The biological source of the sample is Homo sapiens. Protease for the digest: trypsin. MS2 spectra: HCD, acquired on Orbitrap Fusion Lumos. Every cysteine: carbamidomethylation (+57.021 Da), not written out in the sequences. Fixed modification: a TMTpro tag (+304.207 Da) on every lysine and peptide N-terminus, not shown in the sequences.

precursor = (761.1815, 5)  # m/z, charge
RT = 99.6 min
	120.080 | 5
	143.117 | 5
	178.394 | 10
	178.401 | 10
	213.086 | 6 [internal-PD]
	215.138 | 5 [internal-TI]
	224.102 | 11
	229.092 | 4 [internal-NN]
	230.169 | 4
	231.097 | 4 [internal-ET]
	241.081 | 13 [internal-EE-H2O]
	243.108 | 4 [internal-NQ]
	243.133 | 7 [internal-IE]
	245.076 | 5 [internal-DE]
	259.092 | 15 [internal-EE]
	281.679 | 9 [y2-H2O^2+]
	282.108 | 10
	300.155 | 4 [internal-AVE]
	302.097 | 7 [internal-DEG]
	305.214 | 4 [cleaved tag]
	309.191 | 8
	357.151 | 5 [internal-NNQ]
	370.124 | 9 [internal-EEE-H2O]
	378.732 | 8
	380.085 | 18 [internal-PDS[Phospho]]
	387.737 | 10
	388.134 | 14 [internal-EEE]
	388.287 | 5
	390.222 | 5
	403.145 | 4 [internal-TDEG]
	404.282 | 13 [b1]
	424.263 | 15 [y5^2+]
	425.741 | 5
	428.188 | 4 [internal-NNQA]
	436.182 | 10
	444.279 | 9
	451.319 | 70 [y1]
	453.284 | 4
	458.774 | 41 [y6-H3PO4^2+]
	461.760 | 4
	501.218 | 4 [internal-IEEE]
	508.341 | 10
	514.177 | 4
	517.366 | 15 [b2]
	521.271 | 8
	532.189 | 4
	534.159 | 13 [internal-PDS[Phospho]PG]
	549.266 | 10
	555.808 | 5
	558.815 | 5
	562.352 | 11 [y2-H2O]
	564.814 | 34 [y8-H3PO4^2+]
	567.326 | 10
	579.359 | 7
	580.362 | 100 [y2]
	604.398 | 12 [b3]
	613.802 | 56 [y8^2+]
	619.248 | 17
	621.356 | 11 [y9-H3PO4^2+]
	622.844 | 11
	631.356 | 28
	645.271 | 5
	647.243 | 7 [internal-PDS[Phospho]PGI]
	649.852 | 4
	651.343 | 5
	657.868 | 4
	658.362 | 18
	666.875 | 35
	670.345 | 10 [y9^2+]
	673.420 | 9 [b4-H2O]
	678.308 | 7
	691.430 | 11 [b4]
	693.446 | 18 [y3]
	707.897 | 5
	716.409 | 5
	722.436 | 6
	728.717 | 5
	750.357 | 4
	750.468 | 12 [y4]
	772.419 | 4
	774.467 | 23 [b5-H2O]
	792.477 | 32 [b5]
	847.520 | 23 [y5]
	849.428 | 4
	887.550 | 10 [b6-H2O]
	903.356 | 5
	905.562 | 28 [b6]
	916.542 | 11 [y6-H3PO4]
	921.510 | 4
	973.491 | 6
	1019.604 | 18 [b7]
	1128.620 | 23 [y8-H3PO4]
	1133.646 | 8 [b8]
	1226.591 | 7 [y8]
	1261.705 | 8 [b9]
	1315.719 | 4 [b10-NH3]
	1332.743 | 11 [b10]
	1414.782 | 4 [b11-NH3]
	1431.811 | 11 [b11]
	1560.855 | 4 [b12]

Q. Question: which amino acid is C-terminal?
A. Lysine [K].

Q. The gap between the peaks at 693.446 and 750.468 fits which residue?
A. A residue mass of 57.021, that of glycine (G), matches the observed gap of 57.022.

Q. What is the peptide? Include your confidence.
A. VLSSTINNQAVETDEGIEEEIPDS[Phospho]PGIEK
Certainty: 99%
Other candidates: none found

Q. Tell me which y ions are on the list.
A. y1, y2, y3, y4, y5, y8 and y9.

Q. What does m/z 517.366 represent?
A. Identity of m/z 517.366: b2 - the first 2 residues (VL), charge 1+.

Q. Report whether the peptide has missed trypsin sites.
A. Zero missed sites.

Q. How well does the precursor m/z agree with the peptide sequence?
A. Expected m/z 761.1821; deviation -0.8 ppm.